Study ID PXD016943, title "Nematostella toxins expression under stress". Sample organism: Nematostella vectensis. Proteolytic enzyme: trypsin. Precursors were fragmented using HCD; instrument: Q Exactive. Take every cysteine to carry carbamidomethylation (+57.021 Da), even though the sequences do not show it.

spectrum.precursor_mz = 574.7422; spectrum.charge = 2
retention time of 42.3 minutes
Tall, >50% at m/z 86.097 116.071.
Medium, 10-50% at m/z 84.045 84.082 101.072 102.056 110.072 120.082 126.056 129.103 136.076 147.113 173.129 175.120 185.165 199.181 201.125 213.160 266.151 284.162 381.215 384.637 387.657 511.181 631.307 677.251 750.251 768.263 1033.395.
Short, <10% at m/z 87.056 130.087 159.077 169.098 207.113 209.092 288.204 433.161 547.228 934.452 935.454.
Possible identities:
  EHDEPCPPAP - moderate, 75%
  something else - very weak, 25%
Peak assignments: {"y1": 116.071, "y3": 284.162, "y4": 381.215, "b4": 511.181, "b6": 768.263, "b6(2+)": 384.637, "b7(2+)": 433.161, "y2-H2O": 169.098, "y3-H2O": 266.151, "b6-H2O": 750.251, "a1": 102.056, "Imm-E-H2O": 84.045, "Imm-H": 110.072}